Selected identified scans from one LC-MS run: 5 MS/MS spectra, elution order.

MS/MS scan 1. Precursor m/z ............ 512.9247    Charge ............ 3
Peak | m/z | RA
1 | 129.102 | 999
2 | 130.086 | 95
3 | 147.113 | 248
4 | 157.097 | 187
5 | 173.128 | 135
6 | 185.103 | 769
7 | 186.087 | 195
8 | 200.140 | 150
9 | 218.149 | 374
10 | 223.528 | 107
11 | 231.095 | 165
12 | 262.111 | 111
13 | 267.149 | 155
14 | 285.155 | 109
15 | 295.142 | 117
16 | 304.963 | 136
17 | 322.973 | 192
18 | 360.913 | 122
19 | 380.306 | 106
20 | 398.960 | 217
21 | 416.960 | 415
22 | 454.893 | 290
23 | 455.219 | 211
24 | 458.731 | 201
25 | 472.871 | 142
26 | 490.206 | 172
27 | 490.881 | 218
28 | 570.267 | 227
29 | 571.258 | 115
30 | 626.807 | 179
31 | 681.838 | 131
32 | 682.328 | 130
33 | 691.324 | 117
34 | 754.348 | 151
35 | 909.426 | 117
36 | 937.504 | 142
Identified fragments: 147.113 -> y1 +K | 909.426 -> y8 | 455.219 -> y8 2+ | 570.267 -> y10 2+ +TE | 626.807 -> y11 2+ +L | 157.097 -> b2 +GV | 285.155 -> b3 +Q | 130.086 -> y1-NH3 | 682.328 -> y12-NH3 2+ | 129.102 -> a2
Candidate: GVQLTEEGM(ox)TKAEK
Estimated confidence: good, 90%
Formula: C63H109N17O25S; Precursor neutral mass: 1535.752 Da

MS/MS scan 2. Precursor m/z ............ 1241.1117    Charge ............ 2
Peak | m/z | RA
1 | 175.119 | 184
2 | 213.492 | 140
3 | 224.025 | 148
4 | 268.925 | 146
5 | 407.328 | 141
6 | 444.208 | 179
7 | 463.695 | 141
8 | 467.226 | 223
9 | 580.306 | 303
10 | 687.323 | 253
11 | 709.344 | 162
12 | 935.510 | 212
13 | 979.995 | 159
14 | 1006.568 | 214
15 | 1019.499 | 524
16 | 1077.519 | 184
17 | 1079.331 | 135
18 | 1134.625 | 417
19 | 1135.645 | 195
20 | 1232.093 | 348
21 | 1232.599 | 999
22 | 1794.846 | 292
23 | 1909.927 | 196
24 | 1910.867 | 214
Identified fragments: 175.119 -> y1 +R | 467.226 -> y3 +YE | 580.306 -> y4 +I | 709.344 -> y5 +E | 935.510 -> y7 +LL | 1006.568 -> y8 +A | 1909.927 -> y16 | 1019.499 -> y17 2+ +K | 444.208 -> b4 | 687.323 -> b6 +KD | 1232.093 -> p-H2O 2+ | 1232.599 -> p-NH3 2+
Candidate: NTLDKDNTENSDKALLEIYER
Estimated confidence: good, 90%
Formula: C104H169N29O41; Precursor neutral mass: 2480.209 Da

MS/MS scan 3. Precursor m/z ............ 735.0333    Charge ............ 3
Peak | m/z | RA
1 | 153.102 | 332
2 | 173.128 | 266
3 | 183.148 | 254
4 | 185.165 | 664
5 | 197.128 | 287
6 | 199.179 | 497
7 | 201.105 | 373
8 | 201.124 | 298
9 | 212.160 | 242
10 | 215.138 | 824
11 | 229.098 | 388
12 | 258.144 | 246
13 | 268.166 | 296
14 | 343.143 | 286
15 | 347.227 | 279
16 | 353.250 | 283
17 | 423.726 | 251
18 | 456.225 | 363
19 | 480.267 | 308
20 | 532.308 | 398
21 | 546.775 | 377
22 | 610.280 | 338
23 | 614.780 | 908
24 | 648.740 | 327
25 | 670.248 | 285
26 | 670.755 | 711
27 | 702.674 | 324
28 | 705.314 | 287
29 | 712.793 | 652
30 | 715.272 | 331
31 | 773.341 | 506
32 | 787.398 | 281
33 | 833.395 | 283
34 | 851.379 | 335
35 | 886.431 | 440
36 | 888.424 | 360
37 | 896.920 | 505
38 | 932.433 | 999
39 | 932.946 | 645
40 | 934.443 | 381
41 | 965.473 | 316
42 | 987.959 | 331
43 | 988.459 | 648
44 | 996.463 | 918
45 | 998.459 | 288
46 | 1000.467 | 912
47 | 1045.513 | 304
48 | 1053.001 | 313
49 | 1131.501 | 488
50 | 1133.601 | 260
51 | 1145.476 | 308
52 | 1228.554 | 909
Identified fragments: 347.227 -> y3 +SLK | 532.308 -> y5 +GQ | 851.379 -> y8 +GM(ox)D | 998.459 -> y9 +F | 1145.476 -> y10 +M(ox) | 1045.513 -> y19 2+ | 268.166 -> b3 +LPG | 480.267 -> b9 2+ | 258.144 -> y5-NH3 2+ | 787.398 -> y8-CH4SO | 833.395 -> y8-H2O | 987.959 -> y18-H2O 2+ | 988.459 -> y18-NH3 2+ | 183.148 -> a2
Candidate: LPGLIAHQEVM(ox)FGM(ox)DGQSLK
Estimated confidence: good, 90%
Formula: C96H155N25O30S2; Precursor neutral mass: 2202.078 Da
Probably co-isolated: EIPMNLYYGNEK (2+, m/z 735.85): 610.280 -> y5 | 773.341 -> y6 | 886.431 -> y7 | 1000.467 -> y8 | 1228.554 -> y10

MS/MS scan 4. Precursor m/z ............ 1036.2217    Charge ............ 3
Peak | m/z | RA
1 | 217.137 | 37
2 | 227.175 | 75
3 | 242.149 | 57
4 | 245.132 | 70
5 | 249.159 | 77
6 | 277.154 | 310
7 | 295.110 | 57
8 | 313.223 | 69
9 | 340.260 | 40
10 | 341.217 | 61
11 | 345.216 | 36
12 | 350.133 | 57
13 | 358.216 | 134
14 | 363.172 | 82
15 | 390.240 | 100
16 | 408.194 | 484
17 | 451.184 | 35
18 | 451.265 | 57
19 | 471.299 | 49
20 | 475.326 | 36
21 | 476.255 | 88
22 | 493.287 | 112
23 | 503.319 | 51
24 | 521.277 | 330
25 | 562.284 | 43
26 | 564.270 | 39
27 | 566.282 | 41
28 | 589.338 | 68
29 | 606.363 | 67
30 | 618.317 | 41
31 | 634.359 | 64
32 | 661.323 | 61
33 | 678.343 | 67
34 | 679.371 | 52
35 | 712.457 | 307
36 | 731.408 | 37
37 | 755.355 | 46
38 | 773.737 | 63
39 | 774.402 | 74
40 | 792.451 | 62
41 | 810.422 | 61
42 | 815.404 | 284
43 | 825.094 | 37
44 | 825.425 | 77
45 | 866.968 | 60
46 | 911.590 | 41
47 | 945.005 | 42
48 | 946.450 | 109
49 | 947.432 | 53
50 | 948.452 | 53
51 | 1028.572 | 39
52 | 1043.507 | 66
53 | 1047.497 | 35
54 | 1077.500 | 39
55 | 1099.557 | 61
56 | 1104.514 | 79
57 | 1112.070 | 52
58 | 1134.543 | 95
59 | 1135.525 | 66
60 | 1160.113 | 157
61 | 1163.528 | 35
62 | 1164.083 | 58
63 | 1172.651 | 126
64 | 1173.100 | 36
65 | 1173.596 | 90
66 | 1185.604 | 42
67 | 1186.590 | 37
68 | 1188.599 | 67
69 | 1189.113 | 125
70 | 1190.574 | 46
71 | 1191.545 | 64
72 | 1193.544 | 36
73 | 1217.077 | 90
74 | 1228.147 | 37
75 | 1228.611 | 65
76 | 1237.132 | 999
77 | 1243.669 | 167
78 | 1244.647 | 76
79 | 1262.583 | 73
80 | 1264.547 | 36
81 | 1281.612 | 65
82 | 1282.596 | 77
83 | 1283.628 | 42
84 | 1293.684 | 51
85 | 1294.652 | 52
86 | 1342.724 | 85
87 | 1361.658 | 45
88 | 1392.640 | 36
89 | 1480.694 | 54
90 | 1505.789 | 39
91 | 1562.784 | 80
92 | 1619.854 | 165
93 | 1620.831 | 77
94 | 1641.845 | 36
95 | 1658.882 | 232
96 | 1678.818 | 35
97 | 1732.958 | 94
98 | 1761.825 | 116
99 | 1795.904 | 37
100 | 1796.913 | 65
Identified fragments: 712.457 -> y6 | 911.590 -> y8 +AK | 1658.882 -> y14 | 1160.113 -> y20 2+ | 1188.599 -> y21 2+ +G | 1237.132 -> y22 2+ +P | 1293.684 -> y23 2+ +L | 277.154 -> b2 +LY | 408.194 -> b3 +M | 521.277 -> b4 +L | 634.359 -> b5 +L | 731.408 -> b6 +P | 1641.845 -> y14-NH3 | 1228.147 -> y22-H2O 2+ | 1228.611 -> y22-NH3 2+ | 1294.652 -> b23-NH3 2+ | 249.159 -> a2 | 493.287 -> a4 | 606.363 -> a5 | 340.260 -> internal-LLL | 358.216 -> internal-MLL
Candidate: LYMLLPGPPSELHPMFENEAKPLLLEK
Estimated confidence: good, 90%
Formula: C145H228N32O39S2; Precursor neutral mass: 3105.643 Da
Probably co-isolated: AIGVLGGYVAGSHVLIDYLR (2+, m/z 1037.08): 242.149 -> b3 | 341.217 -> b4 | 451.265 -> y3 | 679.371 -> y5 | 1243.669 -> y11 | 1619.854 -> y15

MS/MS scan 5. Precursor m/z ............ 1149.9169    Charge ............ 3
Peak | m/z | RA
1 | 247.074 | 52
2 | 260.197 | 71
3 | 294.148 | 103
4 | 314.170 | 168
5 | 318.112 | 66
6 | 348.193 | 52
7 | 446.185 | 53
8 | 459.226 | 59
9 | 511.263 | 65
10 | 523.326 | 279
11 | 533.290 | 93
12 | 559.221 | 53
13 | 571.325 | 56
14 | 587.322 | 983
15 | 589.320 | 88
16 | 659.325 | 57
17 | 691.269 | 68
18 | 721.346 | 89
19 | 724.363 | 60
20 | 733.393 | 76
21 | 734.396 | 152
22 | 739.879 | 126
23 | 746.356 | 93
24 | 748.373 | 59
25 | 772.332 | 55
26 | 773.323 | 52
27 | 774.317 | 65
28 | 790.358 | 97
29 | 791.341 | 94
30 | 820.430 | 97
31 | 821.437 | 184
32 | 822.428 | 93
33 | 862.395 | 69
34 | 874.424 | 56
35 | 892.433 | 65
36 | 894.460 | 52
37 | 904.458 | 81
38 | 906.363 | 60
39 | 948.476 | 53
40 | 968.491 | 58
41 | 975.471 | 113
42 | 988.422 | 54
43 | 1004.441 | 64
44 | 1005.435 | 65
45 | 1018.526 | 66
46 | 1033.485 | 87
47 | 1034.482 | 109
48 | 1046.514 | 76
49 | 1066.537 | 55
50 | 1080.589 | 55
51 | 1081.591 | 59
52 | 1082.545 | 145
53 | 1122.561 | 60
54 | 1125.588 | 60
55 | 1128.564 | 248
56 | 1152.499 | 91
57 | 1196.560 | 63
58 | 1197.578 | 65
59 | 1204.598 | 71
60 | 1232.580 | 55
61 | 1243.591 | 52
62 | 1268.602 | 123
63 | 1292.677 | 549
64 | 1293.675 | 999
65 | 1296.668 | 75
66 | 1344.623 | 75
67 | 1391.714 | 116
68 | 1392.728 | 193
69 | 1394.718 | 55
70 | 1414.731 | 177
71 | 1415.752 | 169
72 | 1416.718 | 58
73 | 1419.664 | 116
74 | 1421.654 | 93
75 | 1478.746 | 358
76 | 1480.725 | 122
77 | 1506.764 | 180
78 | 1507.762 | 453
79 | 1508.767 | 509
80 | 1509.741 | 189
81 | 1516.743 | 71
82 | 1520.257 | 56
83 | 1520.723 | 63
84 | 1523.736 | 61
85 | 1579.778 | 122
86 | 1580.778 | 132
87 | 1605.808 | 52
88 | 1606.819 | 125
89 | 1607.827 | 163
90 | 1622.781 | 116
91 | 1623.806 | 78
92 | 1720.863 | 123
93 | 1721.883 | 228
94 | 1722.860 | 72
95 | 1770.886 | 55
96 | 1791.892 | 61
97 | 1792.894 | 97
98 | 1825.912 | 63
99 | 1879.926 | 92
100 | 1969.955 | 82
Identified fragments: 294.148 -> y2 +M(ox)K | 587.322 -> y5 +PPV | 734.396 -> y6 +F | 821.437 -> y7 +S | 968.491 -> y8 +F | 1082.545 -> y9 +N | 1268.602 -> y10 +W | 1478.746 -> y12 +PL | 739.879 -> y12 2+ | 1579.778 -> y13 +T | 1825.912 -> y15 +FV | 314.170 -> b3 +LAE | 904.458 -> b8 | 975.471 -> b9 +A | 1046.514 -> b10 +A | 1232.580 -> b12 +AD | 1523.736 -> b14 +KY | 1622.781 -> b15 +V | 1969.955 -> b18 +FVT | 523.326 -> y5-CH4SO | 1623.806 -> y28-NH3 2+ | 1605.808 -> b15-NH3 | 1018.526 -> a10 | 348.193 -> internal-FVT | 511.263 -> internal-PLWN | 1580.778 -> y13 isotope
Candidate: LAELSDQFAAADKYVFVTPLWNFSFPPVM(ox)K
Estimated confidence: firm, 99%
Formula: C165H239N35O44S; Precursor neutral mass: 3446.729 Da

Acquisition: Derived from Bacillus atrophaeus ATCC 9372. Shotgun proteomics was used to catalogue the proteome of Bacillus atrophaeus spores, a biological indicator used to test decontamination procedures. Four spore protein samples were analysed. Sample conditions: strain: ATCC 9372; material: spores; extract: SDS-PAGE single band, trypsin digest. Protein digestion was performed with trypsin. What were the spectra measured on? Q Exactive HF.